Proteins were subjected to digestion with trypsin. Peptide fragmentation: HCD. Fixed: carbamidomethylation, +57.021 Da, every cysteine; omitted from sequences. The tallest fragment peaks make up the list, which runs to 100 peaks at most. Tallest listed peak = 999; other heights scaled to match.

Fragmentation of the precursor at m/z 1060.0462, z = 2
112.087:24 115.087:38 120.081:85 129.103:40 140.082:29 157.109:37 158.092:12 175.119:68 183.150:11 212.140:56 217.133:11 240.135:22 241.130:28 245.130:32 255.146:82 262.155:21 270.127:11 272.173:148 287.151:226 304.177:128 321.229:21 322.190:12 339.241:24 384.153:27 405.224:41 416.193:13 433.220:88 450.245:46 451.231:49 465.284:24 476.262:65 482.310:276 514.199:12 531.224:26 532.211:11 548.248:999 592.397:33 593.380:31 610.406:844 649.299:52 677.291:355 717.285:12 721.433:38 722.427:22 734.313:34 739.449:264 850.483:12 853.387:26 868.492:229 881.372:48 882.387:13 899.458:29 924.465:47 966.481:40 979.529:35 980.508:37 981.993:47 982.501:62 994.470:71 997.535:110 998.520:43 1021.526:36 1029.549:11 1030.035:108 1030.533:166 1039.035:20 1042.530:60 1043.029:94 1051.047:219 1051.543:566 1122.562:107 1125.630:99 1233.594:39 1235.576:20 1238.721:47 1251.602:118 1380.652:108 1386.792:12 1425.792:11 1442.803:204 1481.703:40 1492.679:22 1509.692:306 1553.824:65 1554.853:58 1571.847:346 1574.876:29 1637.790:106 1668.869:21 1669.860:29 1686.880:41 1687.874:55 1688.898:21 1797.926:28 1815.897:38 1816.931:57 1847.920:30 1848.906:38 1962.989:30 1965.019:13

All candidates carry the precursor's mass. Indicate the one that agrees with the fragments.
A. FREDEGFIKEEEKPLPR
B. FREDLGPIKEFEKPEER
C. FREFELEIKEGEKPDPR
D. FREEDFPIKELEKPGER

Option: A; peptide: FREDEGFIKEEEKPLPR. How many b and y ions does each candidate match? 25 for A, 7 for B, 8 for C and 7 for D.

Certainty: 98%
Peak assignments: 112.087 = imm R-17 | 120.081 = imm F | 157.109 = y1-18 | 158.092 = y1-17 | 175.119 = y1 | 255.146 = y2-17 | 272.173 = y2 | 287.151 = b2-17 | 304.177 = b2 | 339.241 = internal KPL | 405.224 = a3 | 416.193 = b3-17 | 433.220 = b3 | 465.284 = y4-17 | 482.310 = y4 | 531.224 = b4-17 | 548.248 = b4 | 593.380 = y5-17 | 610.406 = y5 | 649.299 = a5 | 677.291 = b5 | 717.285 = b6-17 | 721.433 = y6-18 | 722.427 = y6-17 | 734.313 = b6 | 739.449 = y6 | 850.483 = y7-18 | 868.492 = y7 | 899.458 = y15-18^2 | 924.465 = b15^2 | 979.529 = y8-18 | 980.508 = y8-17 | 994.470 = b8 | 997.535 = y8 | 1051.047 = precursor-18^2 | 1051.543 = precursor-17^2 | 1122.562 = b9 | 1125.630 = y9 | 1233.594 = b10-18 | 1238.721 = y10 | 1251.602 = b10 | 1380.652 = b11 | 1442.803 = y12 | 1481.703 = a12 | 1509.692 = b12 | 1553.824 = y13-18 | 1571.847 = y13 | 1637.790 = b13 | 1668.869 = y14-18 | 1669.860 = y14-17 | 1686.880 = y14 | 1687.874 = y14 13C | 1847.920 = b15